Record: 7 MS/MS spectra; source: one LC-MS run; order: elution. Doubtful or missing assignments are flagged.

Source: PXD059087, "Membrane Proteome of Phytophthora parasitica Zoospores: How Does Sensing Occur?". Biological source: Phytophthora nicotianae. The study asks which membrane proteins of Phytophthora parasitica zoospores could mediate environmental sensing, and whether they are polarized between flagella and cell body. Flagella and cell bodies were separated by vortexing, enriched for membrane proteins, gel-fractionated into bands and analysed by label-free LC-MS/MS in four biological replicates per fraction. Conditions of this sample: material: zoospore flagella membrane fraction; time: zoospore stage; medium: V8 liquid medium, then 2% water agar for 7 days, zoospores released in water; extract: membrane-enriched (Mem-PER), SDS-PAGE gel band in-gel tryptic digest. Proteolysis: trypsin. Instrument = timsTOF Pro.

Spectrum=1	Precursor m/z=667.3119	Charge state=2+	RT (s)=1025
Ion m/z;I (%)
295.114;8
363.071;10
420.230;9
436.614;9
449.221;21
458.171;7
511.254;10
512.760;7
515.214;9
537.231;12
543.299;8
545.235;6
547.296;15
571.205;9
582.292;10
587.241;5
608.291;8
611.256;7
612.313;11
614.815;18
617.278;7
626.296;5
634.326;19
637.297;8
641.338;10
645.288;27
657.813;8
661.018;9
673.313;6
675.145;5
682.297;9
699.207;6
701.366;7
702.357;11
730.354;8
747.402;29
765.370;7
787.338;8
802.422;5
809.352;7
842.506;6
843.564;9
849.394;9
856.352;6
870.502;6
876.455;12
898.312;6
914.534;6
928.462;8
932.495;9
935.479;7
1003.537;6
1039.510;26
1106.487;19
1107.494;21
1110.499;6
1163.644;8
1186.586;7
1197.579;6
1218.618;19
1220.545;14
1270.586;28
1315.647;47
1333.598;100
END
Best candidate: M(ox)FYQ(deam)LSQNASK - 99%
Assigned peaks: 547.296 -> y5; 634.326 -> y6; 747.402 -> y7; 876.455 -> y8; 1039.510 -> y9; 1186.586 -> y10; 295.114 -> b2; 458.171 -> b3; 787.338 -> b6; 617.278 -> y6-NH3; 511.254 -> y9-H2O++; 682.297 -> b5-H2O

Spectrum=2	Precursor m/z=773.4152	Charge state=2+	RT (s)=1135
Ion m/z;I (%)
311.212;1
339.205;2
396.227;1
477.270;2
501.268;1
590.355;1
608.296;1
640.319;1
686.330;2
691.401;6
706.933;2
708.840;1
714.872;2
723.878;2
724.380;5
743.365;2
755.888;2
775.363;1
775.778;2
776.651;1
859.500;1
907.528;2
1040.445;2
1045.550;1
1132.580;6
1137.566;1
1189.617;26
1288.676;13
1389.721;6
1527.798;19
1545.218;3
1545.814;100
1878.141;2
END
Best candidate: VGTVGSD(-h2o)GTVTLSTAAK - 50%; else VGTVGSDGT(-h2o)VTLSTAAK - 35%; else another sequence or form - 15%
Assigned peaks, taking the likeliest candidate: 477.270 -> y5; 590.355 -> y6; 691.401 -> y7; 1045.550 -> y11; 1132.580 -> y12; 1189.617 -> y13; 1288.676 -> y14; 1389.721 -> y15; 723.878 -> y16++; 501.268 -> b6; 714.872 -> y16-H2O++; 339.205 -> b4-H2O; 396.227 -> b5-H2O; 1545.814 -> precursor

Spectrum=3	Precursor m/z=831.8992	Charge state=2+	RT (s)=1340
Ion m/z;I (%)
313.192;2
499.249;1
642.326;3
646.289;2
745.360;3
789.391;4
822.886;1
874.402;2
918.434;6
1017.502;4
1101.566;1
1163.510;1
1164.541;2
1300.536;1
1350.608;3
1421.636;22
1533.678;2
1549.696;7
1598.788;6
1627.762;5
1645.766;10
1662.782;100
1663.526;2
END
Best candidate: IQAGEM(ox)VEFN(-nh3)NGNIK - 25%; else IQAGEM(ox)VEFNN(-nh3)GNIK - 25%; else IQAGEM(ox)VEFNNGN(-nh3)IK - 25%; else another sequence or form - 25%
Assigned peaks, taking the likeliest candidate: 642.326 -> y6; 789.391 -> y7; 918.434 -> y8; 1017.502 -> y9; 1164.541 -> y10; 1350.608 -> y12; 1421.636 -> y13; 1549.696 -> y14; 313.192 -> b3; 499.249 -> b5; 646.289 -> b6; 745.360 -> b7; 874.402 -> b8; 822.886 -> precursor-H2O++; 1662.782 -> precursor

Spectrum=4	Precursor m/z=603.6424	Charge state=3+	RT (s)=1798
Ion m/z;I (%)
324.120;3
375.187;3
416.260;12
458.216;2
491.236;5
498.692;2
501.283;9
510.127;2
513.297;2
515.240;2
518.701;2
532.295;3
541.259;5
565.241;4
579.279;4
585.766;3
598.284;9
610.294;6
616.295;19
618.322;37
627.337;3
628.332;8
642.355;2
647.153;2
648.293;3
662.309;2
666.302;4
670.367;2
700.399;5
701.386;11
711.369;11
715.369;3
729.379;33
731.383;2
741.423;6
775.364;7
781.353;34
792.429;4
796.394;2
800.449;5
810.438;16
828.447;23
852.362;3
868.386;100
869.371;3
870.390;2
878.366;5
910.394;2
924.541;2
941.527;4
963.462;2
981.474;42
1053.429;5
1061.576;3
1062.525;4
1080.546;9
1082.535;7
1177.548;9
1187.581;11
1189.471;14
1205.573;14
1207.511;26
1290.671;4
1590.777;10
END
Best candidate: SLQETGIVLSM(diox)SDGIAR - 90%
Assigned peaks: 416.260 -> y4; 618.322 -> y6; 781.353 -> y7; 868.386 -> y8; 981.474 -> y9; 491.236 -> y9++; 1080.546 -> y10; 458.216 -> b4; 616.295 -> b6; 729.379 -> b7; 828.447 -> b8; 941.527 -> b9; 963.462 -> y9-H2O; 1062.525 -> y10-H2O; 1590.777 -> y15-H2O; 796.394 -> y15-NH3++; 541.259 -> b5-H2O; 598.284 -> b6-H2O; 711.369 -> b7-H2O; 810.438 -> b8-H2O; 701.386 -> a7; 800.449 -> a8

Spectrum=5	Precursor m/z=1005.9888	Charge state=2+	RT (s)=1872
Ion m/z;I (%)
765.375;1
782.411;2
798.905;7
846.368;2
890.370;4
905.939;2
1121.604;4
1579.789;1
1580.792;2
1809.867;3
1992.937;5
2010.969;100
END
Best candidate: C(pyrocam)GLTPTNYPELQQLHEK - 35%; else another sequence or form - 65%
Assigned peaks: 782.411 -> y6; 1121.604 -> y9; 798.905 -> y13++; 890.370 -> b8; 765.375 -> y6-NH3; 1579.789 -> y13-NH3; 2010.969 -> precursor; 1580.792 -> y13-NH3 iso1

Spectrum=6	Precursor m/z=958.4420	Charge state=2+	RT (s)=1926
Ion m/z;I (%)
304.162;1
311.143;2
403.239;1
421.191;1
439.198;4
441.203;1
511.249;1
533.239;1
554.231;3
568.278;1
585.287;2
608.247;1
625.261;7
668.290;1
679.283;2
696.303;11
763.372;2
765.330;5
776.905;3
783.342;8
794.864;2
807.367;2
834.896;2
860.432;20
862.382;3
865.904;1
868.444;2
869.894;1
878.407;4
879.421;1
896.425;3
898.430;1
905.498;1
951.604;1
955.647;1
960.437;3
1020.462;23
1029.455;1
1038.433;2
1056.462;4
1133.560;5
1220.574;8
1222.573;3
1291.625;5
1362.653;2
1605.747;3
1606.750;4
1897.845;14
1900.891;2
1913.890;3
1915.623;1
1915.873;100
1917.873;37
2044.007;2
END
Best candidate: YFQN(deam)AASIC(cam)PSSWVER - 95%
Assigned peaks: 304.162 -> y2; 403.239 -> y3; 763.372 -> y6; 860.432 -> y7; 1020.462 -> y8; 1133.560 -> y9; 1220.574 -> y10; 1291.625 -> y11; 1362.653 -> y12; 1605.747 -> y14; 311.143 -> b2; 439.198 -> b3; 554.231 -> b4; 625.261 -> b5; 696.303 -> b6; 783.342 -> b7; 896.425 -> b8; 1056.462 -> b9; 794.864 -> y14-NH3++; 421.191 -> b3-H2O; 608.247 -> b5-NH3; 679.283 -> b6-NH3; 765.330 -> b7-H2O; 878.407 -> b8-H2O; 1038.433 -> b9-H2O; 1915.873 -> precursor; 1606.750 -> y14 iso1

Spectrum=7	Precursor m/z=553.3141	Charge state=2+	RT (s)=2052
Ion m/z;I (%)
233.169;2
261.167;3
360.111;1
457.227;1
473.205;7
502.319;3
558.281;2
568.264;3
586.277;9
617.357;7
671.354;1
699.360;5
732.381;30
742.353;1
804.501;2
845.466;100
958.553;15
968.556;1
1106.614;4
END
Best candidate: FLLDDELIK - 90%
Assigned peaks: 502.319 -> y4; 617.357 -> y5; 732.381 -> y6; 845.466 -> y7; 958.553 -> y8; 233.169 -> a2